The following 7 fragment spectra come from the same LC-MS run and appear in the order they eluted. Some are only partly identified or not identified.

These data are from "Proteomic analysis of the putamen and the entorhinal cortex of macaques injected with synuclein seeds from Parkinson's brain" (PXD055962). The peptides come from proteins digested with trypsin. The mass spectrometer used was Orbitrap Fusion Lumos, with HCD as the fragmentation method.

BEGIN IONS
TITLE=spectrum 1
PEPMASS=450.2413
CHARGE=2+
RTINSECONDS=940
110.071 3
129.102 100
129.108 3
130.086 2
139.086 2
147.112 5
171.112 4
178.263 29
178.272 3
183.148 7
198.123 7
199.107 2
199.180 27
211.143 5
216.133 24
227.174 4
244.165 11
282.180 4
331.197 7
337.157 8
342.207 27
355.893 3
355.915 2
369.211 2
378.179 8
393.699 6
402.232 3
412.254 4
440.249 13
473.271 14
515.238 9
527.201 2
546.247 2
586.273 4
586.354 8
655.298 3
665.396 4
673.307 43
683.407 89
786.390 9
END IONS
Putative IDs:
1. IISAHGC[+71.0371]K | fair
Fragment assignments:
mz,ion
110.071,imm H
129.102,y1-H2O+
130.086,y1-NH3+
147.112,y1+
199.180,a2+
227.174,b2+
337.157,y6++
378.179,y3+
393.699,y7++
515.238,y4+
586.273,y5+
655.298,y6-H2O+
673.307,y6+
786.390,y7+

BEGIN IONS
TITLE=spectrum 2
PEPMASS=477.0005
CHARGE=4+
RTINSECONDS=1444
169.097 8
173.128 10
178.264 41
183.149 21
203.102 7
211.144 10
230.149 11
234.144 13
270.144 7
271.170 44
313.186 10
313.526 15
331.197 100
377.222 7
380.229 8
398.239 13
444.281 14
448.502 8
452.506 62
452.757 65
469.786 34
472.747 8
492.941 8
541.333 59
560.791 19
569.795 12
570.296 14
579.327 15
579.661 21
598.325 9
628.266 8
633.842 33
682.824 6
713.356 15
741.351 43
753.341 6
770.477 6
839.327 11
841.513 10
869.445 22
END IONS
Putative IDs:
1. ADSRES[+79.9663]LKPATKPLPSK | tentative
2. ADS[+79.9663]RESLKPATKPLPSK | tentative
Fragment assignments for the leading candidate:
mz,ion
169.097,internal PA
183.149,internal PL-CO
211.144,internal PL
230.149,internal TK
234.144,y2+
270.144,internal PAT
271.170,y5++
313.186,y3-H2O+
313.526,y9+++
331.197,y3+
398.239,internal KPAT
444.281,y4+
452.506,parent-H3PO4++++
452.757,parent-H3PO4++++ iso1
469.786,y9++
472.747,parent-NH3++++
541.333,y5+
569.795,b11-H3PO4++
570.296,b11-H3PO4++ iso1
628.266,b6-H3PO4+
633.842,b12-H3PO4++
682.824,b12++
741.351,b7-H3PO4+
770.477,y7+
839.327,b7+
841.513,y8+
869.445,b8-H3PO4+

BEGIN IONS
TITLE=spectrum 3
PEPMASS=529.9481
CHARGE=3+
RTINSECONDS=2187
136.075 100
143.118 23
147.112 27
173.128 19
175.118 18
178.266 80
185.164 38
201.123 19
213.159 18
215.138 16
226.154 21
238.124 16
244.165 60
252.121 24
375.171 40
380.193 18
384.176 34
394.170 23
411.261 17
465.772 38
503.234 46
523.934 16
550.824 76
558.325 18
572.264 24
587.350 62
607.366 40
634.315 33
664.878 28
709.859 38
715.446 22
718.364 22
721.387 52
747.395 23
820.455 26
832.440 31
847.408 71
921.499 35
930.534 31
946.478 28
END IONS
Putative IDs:
1. N[+0.9840]GSDLGISQKPTTIR | good
Modifications: deamidation on N1; Calculated mass: 1586.8264 Da; Mass error: -2.5 ppm; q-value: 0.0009
Fragment assignments:
mz,ion
175.118,y1+
465.772,y8++
550.824,y10++
587.350,y5+
607.366,y11++
664.878,y12++
715.446,y6+
930.534,y8+

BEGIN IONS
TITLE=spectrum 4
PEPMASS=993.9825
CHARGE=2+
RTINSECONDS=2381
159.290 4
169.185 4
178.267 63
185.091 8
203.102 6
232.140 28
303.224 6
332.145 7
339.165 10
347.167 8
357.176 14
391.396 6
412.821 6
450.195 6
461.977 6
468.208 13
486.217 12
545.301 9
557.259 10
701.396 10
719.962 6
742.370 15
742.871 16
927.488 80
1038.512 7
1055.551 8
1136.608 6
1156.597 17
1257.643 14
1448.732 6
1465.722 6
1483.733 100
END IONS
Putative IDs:
1. ATTTEPETTQPEGVVVN[+0.9840]GR | firm
Modifications: deamidation on N17; Calculated mass: 1985.9542 Da; Mass error: -1.9 ppm; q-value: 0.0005
Fragment assignments:
mz,ion
185.091,internal TT-H2O
203.102,internal TT
232.140,y2+
332.145,internal TTE
347.167,y3+
357.176,b4-H2O+
486.217,b5-H2O+
545.301,y5+
557.259,internal PETTQ
701.396,y7+
742.370,y14++
742.871,y14++ iso1
927.488,y9+
1038.512,y10-NH3+
1055.551,y10+
1156.597,y11+
1257.643,y12+
1465.722,y14-H2O+
1483.733,y14+

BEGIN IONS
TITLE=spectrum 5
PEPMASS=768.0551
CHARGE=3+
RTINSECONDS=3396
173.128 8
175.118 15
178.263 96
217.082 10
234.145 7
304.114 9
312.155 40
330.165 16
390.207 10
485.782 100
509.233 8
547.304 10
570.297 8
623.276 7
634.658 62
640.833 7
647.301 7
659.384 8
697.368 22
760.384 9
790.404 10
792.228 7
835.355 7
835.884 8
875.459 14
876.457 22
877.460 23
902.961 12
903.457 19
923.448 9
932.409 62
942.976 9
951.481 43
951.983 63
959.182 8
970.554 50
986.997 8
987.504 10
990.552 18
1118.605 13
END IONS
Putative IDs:
1. DTLAPPQAN[+0.9840]GGPPDPGFLRPQR | good
Modifications: deamidation on N9; Calculated mass: 2301.1502 Da; Mass error: -2.9 ppm; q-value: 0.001
Fragment assignments:
mz,ion
175.118,y1+
217.082,b2+
312.155,b3-H2O+
330.165,b3+
485.782,y8++
509.233,internal PPQAN[+0.9840]
697.368,y13++
790.404,y15++
902.961,y17++
903.457,y17++ iso1
951.481,y18++
951.983,y18++ iso1
970.554,y8+
986.997,y19++
987.504,y19++ iso1

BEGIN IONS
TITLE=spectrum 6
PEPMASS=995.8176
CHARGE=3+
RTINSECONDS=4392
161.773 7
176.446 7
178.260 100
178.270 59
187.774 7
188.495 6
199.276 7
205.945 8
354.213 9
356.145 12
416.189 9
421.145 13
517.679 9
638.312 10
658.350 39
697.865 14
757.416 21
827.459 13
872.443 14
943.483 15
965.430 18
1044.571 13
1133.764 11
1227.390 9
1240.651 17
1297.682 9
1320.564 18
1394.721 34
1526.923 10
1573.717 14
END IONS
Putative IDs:
1. EN[-17.0265]GHVTISGSPEELGTPGPSLADVPGLESR | speculative
Fragment assignments:
mz,ion
356.145,internal PEE
421.145,b4+
658.350,y6+
697.865,y14++
757.416,y7+
872.443,y8+
943.483,y9+
965.430,b10+
1240.651,y12+
1320.564,b13+
1394.721,y14+
1573.717,b16-H2O+

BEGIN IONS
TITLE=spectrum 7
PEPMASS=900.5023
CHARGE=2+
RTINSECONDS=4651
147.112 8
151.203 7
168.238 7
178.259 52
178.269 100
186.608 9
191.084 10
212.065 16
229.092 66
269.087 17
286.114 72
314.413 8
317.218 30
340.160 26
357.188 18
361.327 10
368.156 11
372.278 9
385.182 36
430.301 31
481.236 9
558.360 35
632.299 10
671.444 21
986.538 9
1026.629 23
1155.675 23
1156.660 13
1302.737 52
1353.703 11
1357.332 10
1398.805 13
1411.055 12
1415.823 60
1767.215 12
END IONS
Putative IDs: unidentified